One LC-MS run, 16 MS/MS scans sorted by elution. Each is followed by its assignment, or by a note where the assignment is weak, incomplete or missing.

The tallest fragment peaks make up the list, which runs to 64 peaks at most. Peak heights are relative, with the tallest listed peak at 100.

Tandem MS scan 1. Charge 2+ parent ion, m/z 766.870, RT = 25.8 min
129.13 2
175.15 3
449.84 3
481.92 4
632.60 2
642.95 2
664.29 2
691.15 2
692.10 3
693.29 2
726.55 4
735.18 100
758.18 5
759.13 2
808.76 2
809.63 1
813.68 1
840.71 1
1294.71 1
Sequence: MGPGIDRLGGAGM[Oxidation]ER (0.55); else M[Oxidation]GPGIDRLGGAGMER (0.05)
Annotated peaks for the first candidate: 758.18 (parent-H2O++) | 481.92 (y9++) | 175.15 (y1+)

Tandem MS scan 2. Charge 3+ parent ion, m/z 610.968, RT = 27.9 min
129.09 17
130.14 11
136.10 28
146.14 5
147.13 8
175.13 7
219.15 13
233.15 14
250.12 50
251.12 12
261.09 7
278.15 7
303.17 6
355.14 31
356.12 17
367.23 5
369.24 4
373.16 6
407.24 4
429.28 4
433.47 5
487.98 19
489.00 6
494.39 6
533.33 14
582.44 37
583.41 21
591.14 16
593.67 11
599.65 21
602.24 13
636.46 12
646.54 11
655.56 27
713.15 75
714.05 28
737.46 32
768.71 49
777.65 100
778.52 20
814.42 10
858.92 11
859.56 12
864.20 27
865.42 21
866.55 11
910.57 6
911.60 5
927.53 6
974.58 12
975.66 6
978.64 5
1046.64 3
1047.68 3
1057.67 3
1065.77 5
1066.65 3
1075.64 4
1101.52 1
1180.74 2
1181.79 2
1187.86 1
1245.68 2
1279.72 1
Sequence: NYEDEDSLKTLRYGK (0.99)
Backbone bonds with an ion: 13 of 14
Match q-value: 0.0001
Order not fixed by the main ion series: L11-R12
Annotated peaks: 777.65 (y13++) | 713.15 (y12++) | 250.12 (a2+) | 737.46 (y6+) | 136.10 (imm Y) | 655.56 (y11++) | 129.09 (y1-H2O+) | 591.14 (y10++) | 533.33 (y9++) | 636.46 (y5+) | 858.92 (y14++) | 814.42 (b13++) | 147.13 (y1+) | 278.15 (b2+) | 261.09 (b2-NH3+) | 1065.77 (y9+) | 978.64 (y8+) | 367.23 (y3+) | 433.47 (y7++) | 407.24 (b3+) | 369.24 (y6++) | 1047.68 (y9-H2O+) | 1066.65 (y9+ M+1) | 1180.74 (y10+)

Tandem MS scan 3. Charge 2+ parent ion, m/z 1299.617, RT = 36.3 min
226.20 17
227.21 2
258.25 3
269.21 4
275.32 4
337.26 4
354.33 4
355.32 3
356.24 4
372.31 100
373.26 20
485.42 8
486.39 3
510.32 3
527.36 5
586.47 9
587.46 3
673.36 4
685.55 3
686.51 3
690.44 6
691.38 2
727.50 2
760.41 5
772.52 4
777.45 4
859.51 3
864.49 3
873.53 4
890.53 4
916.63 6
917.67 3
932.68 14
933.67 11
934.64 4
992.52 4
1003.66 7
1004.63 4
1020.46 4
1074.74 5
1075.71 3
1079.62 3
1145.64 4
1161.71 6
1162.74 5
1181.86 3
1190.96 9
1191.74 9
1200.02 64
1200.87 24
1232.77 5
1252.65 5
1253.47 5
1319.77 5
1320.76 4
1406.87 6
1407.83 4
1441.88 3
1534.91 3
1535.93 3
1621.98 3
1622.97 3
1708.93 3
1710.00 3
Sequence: LSPGNSGNYSSGASSASASGSSVTIPQK (0.99)
Backbone bonds with an ion: 19 of 27
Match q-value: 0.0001
Order not fixed by the main ion series: L1-S2, P3-N8, G12-A13, Q27-K28
Annotated peaks: 372.31 (y3+) | 1200.02 (y26++) | 373.26 (y3+ M+1) | 586.47 (y5+) | 1190.96 (y26-H2O++) | 485.42 (y4+) | 1003.66 (y10+) | 1161.71 (y12+) | 916.63 (y9+) | 1406.87 (y15+) | 1319.77 (y14+) | 1074.74 (y11+) | 1162.74 (y12+ M+1) | 1232.77 (y13+) | 772.52 (y7+) | 1407.83 (y15+ M+1) | 1320.76 (y14+ M+1) | 873.53 (b9-NH3+) | 275.32 (y2+) | 337.26 (b4-H2O+) | 354.33 (y3-H2O+) | 890.53 (b9+) | 1004.63 (y10+ M+1) | 258.25 (y2-NH3+) | 1534.91 (y17+) | 1708.93 (y19+) | 587.46 (y5+ M+1) | 1710.00 (y19+ M+1) | 917.67 (y9+ M+1) | 685.55 (y6+) | 859.51 (y8+) | 1621.98 (y18+) | 1075.71 (y11+ M+1) | 1622.97 (y18+ M+1) | 486.39 (y4+ M+1) | 1535.93 (y17+ M+1) | 727.50 (b8+)

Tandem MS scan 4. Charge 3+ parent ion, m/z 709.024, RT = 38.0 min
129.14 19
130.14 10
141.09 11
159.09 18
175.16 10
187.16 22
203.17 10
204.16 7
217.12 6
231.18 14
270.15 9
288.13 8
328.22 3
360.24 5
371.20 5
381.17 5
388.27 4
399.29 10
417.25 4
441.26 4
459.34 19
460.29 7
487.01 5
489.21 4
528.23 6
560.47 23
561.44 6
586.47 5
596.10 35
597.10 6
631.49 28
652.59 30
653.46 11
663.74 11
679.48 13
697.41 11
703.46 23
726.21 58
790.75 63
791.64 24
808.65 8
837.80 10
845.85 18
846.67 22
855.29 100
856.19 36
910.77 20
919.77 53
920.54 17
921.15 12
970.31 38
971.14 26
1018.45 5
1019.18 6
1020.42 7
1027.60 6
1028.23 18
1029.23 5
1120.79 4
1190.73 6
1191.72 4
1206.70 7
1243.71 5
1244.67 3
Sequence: ADTEEEFLAFRKQTPSAGK (0.99)
Backbone bonds with an ion: 10 of 18
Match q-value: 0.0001
Order not fixed by the main ion series: A9-F10, R11-T14, P15-K19
Annotated peaks: 855.29 (y15++) | 790.75 (y14++) | 726.21 (y13++) | 919.77 (y16++) | 970.31 (y17++) | 596.10 (y11++) | 652.59 (y12++) | 703.46 (parent-H2O+++) | 560.47 (y6+ or y10++) | 187.16 (b2+) | 910.77 (y16-H2O++) | 459.34 (y5+) | 129.14 (y1-H2O+) | 159.09 (a2+) | 399.29 (b4-H2O+) | 270.15 (b3-H2O+) | 288.13 (b3+) | 460.29 (y5+ M+1) | 1190.73 (y11+) | 1027.60 (y18++) | 528.23 (b5-H2O+) | 487.01 (y9++) | 441.26 (y5-H2O+) | 1191.72 (y11+ M+1) | 417.25 (b4+)

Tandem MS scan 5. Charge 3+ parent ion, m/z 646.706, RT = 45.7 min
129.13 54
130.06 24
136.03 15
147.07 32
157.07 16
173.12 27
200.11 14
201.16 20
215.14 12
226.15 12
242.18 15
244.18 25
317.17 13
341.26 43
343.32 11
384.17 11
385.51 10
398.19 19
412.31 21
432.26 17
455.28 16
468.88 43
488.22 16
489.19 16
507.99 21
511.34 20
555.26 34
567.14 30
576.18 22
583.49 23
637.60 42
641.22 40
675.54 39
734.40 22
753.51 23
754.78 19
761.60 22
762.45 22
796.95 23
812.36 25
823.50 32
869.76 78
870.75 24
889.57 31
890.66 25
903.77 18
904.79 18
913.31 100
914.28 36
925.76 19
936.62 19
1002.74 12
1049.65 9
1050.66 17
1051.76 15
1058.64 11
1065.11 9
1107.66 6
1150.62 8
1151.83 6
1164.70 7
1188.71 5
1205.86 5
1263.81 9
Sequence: LSSEIRHLLTLKDDAVK (0.99)
Backbone bonds with an ion: 11 of 16
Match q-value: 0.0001
Order not fixed by the main ion series: S3-E4, I5-H7, K12-D13, A15-V16
Annotated peaks: 913.31 (y16++) | 869.76 (y15++) | 129.13 (y1-H2O+) | 468.88 (b8++) | 675.54 (y6+) | 823.50 (b7+) | 147.07 (y1+) | 889.57 (y8+) | 567.14 (b10-H2O++) | 173.12 (a2+) | 576.18 (b10++) | 761.60 (y13++) | 201.16 (b2+) | 936.62 (b8+) | 432.26 (y4+) | 317.17 (y3+) | 1002.74 (y9+) | 1049.65 (b9+) | 1263.81 (b11+) | 1150.62 (b10+)

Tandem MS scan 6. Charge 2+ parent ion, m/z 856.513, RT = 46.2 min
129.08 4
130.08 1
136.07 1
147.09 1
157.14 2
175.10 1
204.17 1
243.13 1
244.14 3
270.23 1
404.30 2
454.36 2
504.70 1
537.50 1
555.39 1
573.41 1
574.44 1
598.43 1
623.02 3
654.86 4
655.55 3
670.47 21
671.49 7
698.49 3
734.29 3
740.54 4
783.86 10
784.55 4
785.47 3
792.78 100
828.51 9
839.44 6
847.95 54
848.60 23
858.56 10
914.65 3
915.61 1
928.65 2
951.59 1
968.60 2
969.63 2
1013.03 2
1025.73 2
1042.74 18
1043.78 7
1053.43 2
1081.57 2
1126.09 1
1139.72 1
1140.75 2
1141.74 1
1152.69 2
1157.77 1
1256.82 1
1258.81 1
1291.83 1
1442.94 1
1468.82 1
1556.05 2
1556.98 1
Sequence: RIALTDNALIARSLGK (0.99)
Backbone bonds with an ion: 5 of 15
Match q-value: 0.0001
Order not fixed by the main ion series: R1-D6, A8-L9, I10-S13, L14-G15
Annotated peaks: 847.95 (parent-H2O++) | 670.47 (b6+) | 1042.74 (y10+) | 783.86 (b15++) | 1043.78 (y10+ M+1) | 671.49 (b6+ M+1) | 839.44 (y8-H2O+) | 784.55 (b7+) | 698.49 (b13++) | 968.60 (b9+) | 1025.73 (y10-NH3+) | 969.63 (b9+ M+1)

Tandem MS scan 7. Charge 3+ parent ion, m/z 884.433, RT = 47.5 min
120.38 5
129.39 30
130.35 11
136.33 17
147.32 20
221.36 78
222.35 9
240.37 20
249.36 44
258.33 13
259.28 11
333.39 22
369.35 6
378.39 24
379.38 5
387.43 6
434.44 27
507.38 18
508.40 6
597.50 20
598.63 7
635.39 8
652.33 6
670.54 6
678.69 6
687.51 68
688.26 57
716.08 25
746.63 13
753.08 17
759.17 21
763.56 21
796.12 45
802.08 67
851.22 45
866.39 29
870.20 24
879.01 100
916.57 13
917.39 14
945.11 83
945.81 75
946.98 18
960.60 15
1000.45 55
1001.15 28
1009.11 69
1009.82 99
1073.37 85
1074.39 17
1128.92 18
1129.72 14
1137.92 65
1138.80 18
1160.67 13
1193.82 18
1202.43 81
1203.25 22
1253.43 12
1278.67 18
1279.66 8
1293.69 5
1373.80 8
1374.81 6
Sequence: TFEEKQGTEIDGRSISLYYTGEK (0.99)
Backbone bonds with an ion: 15 of 22
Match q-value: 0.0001
Order not fixed by the main ion series: E9-D11, G12-R13, S14-I15, S16-Y18, G21-E22
Annotated peaks: 1073.37 (y19++) | 945.11 (y17++) | 1202.43 (y21++) | 221.36 (a2+) | 1009.11 (y18++) | 687.51 (y12++) | 1137.92 (y20++) | 851.22 (y22+++) | 249.36 (b2+) | 866.39 (y15++) | 434.44 (y4+) | 716.08 (y19+++) | 378.39 (b3+) | 333.39 (y3+) | 763.56 (b6+) | 759.17 (y20+++) | 147.32 (y1+) | 597.50 (y5+) | 507.38 (b4+) | 1128.92 (y20-H2O++) | 1278.67 (b11+) | 136.33 (imm Y) | 960.60 (y8+) | 258.33 (y2-H2O+) | 746.63 (b13++) | 916.57 (y16++) | 1160.67 (y10+) | 1253.43 (b22++) | 1279.66 (b11+ M+1) | 1373.80 (y12+) | 635.39 (b5+) | 598.63 (y5+ M+1) | 1374.81 (y12+ M+1) | 678.69 (y12-H2O++) | 508.40 (b4+ M+1) | 379.38 (b3+ M+1) | 120.38 (imm F)

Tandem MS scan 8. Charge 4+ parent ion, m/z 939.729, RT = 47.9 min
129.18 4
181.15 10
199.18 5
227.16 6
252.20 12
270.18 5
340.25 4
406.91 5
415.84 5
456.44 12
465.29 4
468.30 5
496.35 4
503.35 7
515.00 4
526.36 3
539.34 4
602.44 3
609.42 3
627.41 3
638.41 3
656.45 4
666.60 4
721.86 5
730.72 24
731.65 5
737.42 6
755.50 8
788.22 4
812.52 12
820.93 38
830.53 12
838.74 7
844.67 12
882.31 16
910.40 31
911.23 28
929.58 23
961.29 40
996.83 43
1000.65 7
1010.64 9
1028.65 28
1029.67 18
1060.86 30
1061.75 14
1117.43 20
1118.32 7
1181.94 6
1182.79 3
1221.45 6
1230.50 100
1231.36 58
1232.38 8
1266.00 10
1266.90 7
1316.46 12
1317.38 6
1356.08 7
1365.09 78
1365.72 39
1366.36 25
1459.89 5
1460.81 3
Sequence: SSVKTPETVVPTAPELQASASTDQPVTSEPTSRTTR (0.99)
Backbone bonds with an ion: 15 of 35
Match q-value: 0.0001
Order not fixed by the main ion series: S1-T5, P6-T8, S19-A20, S21-D23, P25-R36
Annotated peaks: 1230.50 (y23++) | 1365.09 (y26++) | 996.83 (y19++) | 961.29 (y18++) | 910.40 (y26+++) | 1060.86 (y20++) | 1028.65 (b10+) | 730.72 (y13++) | 929.58 (b9+) | 1117.43 (y21++) | 1029.67 (b10+ M+1) | 882.31 (y16++) | 252.20 (b5++) | 456.44 (b9-H2O++) | 830.53 (b8+) | 812.52 (b8-H2O+) | 1316.46 (y25++) | 1266.00 (y24++) | 1010.64 (b10-H2O+) | 1000.65 (a10+) | 503.35 (b5+) | 1181.94 (y22++) | 1459.89 (y13+) | 415.84 (b8++) | 515.00 (b10++) | 666.60 (y12++) | 1460.81 (y13+ M+1) | 602.44 (y5-H2O+)

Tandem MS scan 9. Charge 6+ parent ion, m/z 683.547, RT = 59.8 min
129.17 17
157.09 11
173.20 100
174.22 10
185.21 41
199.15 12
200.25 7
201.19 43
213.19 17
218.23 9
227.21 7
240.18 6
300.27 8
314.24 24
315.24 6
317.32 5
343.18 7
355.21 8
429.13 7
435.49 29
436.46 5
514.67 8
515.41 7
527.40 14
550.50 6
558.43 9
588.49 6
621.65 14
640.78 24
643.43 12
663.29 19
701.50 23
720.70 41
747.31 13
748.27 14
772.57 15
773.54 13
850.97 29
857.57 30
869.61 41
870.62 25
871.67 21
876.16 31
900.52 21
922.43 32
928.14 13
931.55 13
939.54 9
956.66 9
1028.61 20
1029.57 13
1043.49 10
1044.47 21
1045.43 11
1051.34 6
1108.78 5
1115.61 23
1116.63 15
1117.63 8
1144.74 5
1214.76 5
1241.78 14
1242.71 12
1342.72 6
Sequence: SILVSPTGPSRVAFDPEQKPLHGVLKTPTSSPASSPLVAK (0.90)
Backbone bonds with an ion: 15 of 39
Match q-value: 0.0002
Order not fixed by the main ion series: S1-I2, V4-S10, R11-D15, P16-K19, P20-L25, K26-T27, T29-S30, P36-L37, A39-K40
Annotated peaks: 173.20 (a2+) | 201.19 (b2+) | 869.61 (y9+) | 876.16 (b25+++) | 857.57 (y25+++) | 435.49 (y9++) | 870.62 (y9+ M+1) | 314.24 (b3+) | 701.50 (y7+) | 1044.47 (y21++) | 129.17 (y1-H2O+) | 772.57 (y8+) | 621.65 (y13++) | 1241.78 (y13+) | 527.40 (y5+) | 1242.71 (y13+ M+1) | 218.23 (y2+) | 956.66 (y10+) | 939.54 (b10+) | 300.27 (y3-NH3+) | 317.32 (y3+) | 1144.74 (y12+)

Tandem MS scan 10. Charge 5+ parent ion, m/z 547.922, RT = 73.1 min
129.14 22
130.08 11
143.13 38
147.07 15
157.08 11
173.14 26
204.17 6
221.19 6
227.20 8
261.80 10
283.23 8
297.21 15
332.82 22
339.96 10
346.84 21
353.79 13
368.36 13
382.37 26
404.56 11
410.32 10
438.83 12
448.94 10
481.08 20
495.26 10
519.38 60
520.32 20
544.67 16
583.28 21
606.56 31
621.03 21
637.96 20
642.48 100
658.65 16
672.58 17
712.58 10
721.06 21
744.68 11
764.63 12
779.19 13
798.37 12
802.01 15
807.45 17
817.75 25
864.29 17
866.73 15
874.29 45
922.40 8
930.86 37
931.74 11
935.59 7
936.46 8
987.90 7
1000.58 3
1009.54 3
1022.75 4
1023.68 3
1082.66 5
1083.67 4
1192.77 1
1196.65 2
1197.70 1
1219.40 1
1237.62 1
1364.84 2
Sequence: GLNGRGHALLILRPEELGFLRYLK (0.90)
Backbone bonds with an ion: 8 of 23
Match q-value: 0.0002
Order not fixed by the main ion series: G1-A8, L12-R13, P14-E16, G18-L23
Annotated peaks: 874.29 (y14++) | 143.13 (a2+) | 930.86 (y15++) | 382.37 (b8++) | 817.75 (y13++) | 129.14 (y1-H2O+) | 621.03 (y15+++) | 583.28 (y14+++) | 346.84 (b7++ or y5++) | 864.29 (b16++) | 544.67 (parent-H2O^5) | 658.65 (y16+++) | 147.07 (y1+) | 438.83 (b9++) | 495.26 (b10++) | 448.94 (y7++) | 1009.54 (y8+) | 1364.84 (y11+)

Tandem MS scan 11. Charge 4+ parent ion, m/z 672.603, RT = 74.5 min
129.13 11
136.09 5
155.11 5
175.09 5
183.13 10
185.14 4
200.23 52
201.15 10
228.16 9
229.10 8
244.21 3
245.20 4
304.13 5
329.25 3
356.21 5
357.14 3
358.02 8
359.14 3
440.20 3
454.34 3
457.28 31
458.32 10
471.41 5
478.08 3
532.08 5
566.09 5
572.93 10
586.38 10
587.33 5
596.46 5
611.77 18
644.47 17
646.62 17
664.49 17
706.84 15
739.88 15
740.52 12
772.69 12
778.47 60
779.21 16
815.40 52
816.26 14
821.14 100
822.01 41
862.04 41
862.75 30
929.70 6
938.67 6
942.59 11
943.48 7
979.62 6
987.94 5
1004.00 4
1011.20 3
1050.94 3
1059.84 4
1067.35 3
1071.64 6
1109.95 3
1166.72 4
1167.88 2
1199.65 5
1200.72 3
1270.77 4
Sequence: NLQDVVERVLHNAQEVEKEPGQR (0.99)
Backbone bonds with an ion: 12 of 22
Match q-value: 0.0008
Order not fixed by the main ion series: N1-L2, V6-N12, V16-E17, P20-Q22
Annotated peaks: 821.14 (y21+++) | 778.47 (y20+++) | 200.23 (a2+) | 457.28 (y4+) | 739.88 (y19+++) | 706.84 (y18+++) | 942.59 (y8+) | 586.38 (y5+) | 458.32 (y4+ M+1) | 572.93 (y15-H2O+++) | 228.16 (b2+) | 358.02 (y6++) | 943.48 (y8+ M+1) | 1071.64 (y9+) | 356.21 (b3+) | 471.41 (b4+) | 175.09 (y1+) | 1199.65 (y10+) | 1059.84 (y18++) | 1270.77 (y11+) | 454.34 (b4-NH3+) | 1200.72 (y10+ M+1) | 440.20 (y4-NH3+)

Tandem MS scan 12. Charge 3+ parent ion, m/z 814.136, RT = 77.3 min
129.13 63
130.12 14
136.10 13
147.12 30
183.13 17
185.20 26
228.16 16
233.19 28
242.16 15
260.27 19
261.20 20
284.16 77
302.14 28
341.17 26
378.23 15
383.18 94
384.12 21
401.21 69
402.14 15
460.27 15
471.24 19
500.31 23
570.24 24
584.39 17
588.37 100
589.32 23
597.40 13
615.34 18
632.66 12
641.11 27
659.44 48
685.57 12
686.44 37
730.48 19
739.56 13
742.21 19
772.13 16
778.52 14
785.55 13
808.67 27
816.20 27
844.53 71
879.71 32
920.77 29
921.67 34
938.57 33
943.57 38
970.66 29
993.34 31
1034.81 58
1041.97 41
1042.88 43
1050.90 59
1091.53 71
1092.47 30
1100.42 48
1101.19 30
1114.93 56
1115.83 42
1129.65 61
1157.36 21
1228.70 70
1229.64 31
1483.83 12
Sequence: KLVGSVNLFSDENVPRLVNVLK (0.90)
Backbone bonds with an ion: 10 of 21
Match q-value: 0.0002
Order not fixed by the main ion series: K1-L2, G4-V6, N7-F9, S10-D11, E12-V14, P15-R16, L17-N19
Annotated peaks: 1091.53 (b20++) | 129.13 (y1-H2O+) | 1050.90 (y19++) | 1100.42 (y20++) | 1041.97 (b19++) | 938.57 (y8+) | 147.12 (y1+) | 641.11 (y11++) | 341.17 (b3+ or y3-H2O+) | 260.27 (y2+) | 742.21 (y13++) | 584.39 (b6+) | 242.16 (b2+) | 685.57 (y6+)

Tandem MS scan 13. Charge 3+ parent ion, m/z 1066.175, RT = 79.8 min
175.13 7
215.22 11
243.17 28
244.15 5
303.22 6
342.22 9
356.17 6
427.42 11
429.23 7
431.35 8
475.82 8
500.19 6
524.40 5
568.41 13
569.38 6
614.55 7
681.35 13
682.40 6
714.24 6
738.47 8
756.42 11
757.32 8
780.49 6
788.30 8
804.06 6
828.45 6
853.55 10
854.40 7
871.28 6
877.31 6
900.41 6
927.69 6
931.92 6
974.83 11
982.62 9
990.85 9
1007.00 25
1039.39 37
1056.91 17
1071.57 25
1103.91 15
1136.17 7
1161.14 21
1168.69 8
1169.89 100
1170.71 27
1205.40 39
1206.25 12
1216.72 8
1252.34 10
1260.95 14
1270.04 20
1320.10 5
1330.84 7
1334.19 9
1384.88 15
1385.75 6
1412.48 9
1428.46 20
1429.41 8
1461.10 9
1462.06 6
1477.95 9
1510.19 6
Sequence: IEVSTEEAPEEENDFFNSFTTVLHKQR (0.99)
Backbone bonds with an ion: 18 of 26
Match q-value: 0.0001
Order not fixed by the main ion series: I1-E2, P9-E10, N13-F16, S18-F19
Annotated peaks: 1169.89 (y19++) | 1205.40 (y20++) | 243.17 (b2+) | 1270.04 (y21++) | 1428.46 (y24++) | 1056.91 (y17++) | 1384.88 (y23++) | 568.41 (y4+) | 681.35 (y5+) | 215.22 (a2+ or b4++) | 990.85 (b17++) | 1334.19 (y22++) | 342.22 (b3+) | 1477.95 (y12+ or y25++) | 982.62 (y8+) | 431.35 (y3+) | 788.30 (b7+) | 1216.72 (y10+) | 1330.84 (y11+) | 429.23 (b4+) | 175.13 (y1+) | 927.69 (y15++) | 303.22 (y2+) | 780.49 (y6+) | 682.40 (y5+ M+1) | 569.38 (y4+ M+1)

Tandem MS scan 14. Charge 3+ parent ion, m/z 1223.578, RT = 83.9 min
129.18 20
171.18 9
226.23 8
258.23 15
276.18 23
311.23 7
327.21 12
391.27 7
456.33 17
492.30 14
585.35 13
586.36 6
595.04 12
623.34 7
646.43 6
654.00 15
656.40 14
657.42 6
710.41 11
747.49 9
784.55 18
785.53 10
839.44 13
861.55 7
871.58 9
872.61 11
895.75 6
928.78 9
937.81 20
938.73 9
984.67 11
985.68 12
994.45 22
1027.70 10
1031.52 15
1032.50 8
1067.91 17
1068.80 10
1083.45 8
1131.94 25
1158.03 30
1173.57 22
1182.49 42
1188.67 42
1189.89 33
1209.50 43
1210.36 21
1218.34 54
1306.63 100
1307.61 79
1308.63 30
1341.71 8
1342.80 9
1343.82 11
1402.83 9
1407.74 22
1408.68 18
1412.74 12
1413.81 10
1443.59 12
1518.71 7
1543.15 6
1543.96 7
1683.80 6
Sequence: TPKEEAQSLEDLAGFKELFQTPGPSEESMTDEK (0.99)
Backbone bonds with an ion: 22 of 32
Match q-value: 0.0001
Order not fixed by the main ion series: T1-P2, E10-L12, G14-E17, G23-E26, E32-K33
Annotated peaks: 1306.63 (y12+) | 1307.61 (y12+ M+1) | 1209.50 (y11+) | 1182.49 (b21++) | 1158.03 (y31+++) | 1131.94 (b20++ or b31+++) | 276.18 (y2+) | 1407.74 (y13+) | 994.45 (b18++) | 1210.36 (y11+ M+1) | 937.81 (b17++) | 129.18 (y1-H2O+) | 784.55 (b7+) | 1408.68 (y13+ M+1) | 1067.91 (b19++) | 456.33 (b4+) | 258.23 (y2-H2O+) | 654.00 (y12++) | 656.40 (b6+) | 492.30 (y4+) | 839.44 (y7+) | 585.35 (b5+) | 1443.59 (y26++) | 327.21 (b3+) | 1412.74 (b13+) | 710.41 (y6+) | 984.67 (b9+) | 1413.81 (b13+ M+1) | 785.53 (b7+ M+1) | 871.58 (b8+) | 171.18 (a2+) | 1341.71 (b12+) | 391.27 (y3+) | 1518.71 (y14-NH3+) | 623.34 (y5+) | 1543.15 (y28++) | 586.36 (b5+ M+1) | 657.42 (b6+ M+1)

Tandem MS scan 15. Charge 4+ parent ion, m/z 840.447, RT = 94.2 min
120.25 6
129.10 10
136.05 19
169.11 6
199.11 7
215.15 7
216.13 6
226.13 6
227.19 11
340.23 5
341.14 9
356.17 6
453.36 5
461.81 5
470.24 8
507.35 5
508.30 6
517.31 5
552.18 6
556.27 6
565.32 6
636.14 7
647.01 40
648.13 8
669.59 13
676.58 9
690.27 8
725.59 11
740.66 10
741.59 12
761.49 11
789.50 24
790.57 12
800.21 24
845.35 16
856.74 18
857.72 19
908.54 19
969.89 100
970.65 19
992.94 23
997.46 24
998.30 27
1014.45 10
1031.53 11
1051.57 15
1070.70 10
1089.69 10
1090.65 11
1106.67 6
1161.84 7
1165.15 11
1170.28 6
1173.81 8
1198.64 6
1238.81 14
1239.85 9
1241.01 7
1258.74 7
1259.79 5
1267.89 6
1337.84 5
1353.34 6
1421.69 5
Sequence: VSDKVM[Oxidation]IPQDEYPEINFVGLLIGPRGNTLK (0.90)
Backbone bonds with an ion: 10 of 29
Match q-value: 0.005
Order not fixed by the main ion series: V1-M6, P8-Q9, D10-E11, P13-E14, N16-F17, L20-K30
Annotated peaks: 969.89 (y18++) | 647.01 (y18+++) | 997.46 (b9-NH3+) | 800.21 (y15++) | 789.50 (b7+) | 857.72 (y23+++) | 136.05 (imm Y) | 856.74 (y16++) | 1051.57 (y19++ or y10-NH3+) | 1238.81 (y12+) | 669.59 (y13++) | 790.57 (b7+ M+1) | 761.49 (a7+) | 129.10 (y1-H2O+) | 1014.45 (b9+) | 1089.69 (b19++) | 1239.85 (y12+ M+1) | 676.58 (b6+) | 1258.74 (b11+) | 1106.67 (y20-H2O++) | 169.11 (b2-H2O+) | 120.25 (imm F) | 1421.69 (b12+) | 1337.84 (y13+) | 1259.79 (b11+ M+1)

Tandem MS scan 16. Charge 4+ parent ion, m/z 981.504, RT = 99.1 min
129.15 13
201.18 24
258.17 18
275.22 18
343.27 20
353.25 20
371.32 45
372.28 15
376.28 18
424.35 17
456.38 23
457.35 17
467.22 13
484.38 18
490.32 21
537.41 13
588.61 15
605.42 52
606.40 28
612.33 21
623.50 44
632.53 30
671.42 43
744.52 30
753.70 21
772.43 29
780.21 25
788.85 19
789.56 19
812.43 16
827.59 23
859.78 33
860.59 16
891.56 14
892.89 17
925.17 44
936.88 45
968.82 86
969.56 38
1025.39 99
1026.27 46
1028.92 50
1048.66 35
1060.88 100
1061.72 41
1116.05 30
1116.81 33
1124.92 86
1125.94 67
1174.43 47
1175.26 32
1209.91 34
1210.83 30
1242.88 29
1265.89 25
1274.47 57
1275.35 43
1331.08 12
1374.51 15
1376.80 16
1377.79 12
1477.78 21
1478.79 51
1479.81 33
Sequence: SRGIGTVTFEQSIEAVQAISMFNGQLLFDRPM[Oxidation]HVK (0.75); else SRGIGTVTFEQSIEAVQAISM[Oxidation]FNGQLLFDRPMHVK (0.15)
Annotated peaks for the first candidate: 1060.88 (y18++) | 1025.39 (y17++) | 1124.92 (y19++) | 968.82 (y16++) | 1274.47 (y22++) | 1174.43 (y20++) | 925.17 (y15++) | 671.42 (b7+) | 1048.66 (b10+) | 1209.91 (y21++) | 859.78 (y14++) | 632.53 (b12++) | 772.43 (b8+) | 753.70 (b14++) | 1477.78 (a14+) | 788.85 (b15++) | 1376.80 (b13+) | 1374.51 (y24++ or b26-H2O++) | 891.56 (a9+) | 129.15 (y1-H2O+) | 1331.08 (y23++) | 1377.79 (b13+ M+1)

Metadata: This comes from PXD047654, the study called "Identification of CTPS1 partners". organism=Homo sapiens. The study asks which proteins associate with the CTP synthetase CTPS1. GFP-tagged CTPS1 or GFP alone was stably expressed in CTPS1-knockout HEK293T cells and pulled down with anti-GFP beads for interactor identification by LC-MS/MS, with four independent samples per bait. Sample conditions: strain: HEK293T; material: cells; extract: GFP-Trap immunoprecipitate, on-bead tryptic digest. Protease for the digest: trypsin. For these measurements the instrument was Orbitrap Fusion and fragmentation was done by HCD. Expect fragment mass errors of up to 0.5 m/z.